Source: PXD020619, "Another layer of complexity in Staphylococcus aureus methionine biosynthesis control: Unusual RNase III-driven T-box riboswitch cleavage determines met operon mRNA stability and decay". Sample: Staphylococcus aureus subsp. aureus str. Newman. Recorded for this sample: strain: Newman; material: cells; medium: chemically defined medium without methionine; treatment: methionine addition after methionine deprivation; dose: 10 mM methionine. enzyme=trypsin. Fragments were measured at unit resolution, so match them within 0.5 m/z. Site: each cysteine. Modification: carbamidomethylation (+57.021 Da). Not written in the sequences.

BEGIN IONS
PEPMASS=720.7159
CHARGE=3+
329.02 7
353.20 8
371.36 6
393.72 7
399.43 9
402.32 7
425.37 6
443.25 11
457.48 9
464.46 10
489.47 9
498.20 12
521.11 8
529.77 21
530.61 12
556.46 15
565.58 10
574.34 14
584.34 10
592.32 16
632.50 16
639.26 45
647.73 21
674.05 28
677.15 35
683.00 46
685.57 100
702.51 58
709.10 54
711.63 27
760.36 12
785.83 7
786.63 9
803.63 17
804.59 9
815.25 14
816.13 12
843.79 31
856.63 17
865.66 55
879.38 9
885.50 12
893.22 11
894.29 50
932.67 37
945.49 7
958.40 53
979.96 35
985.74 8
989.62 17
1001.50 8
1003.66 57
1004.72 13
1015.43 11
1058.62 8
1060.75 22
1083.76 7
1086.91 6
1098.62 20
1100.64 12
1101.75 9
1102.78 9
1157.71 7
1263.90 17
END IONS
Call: not identified
Precursor neutral mass: 2159.126 Da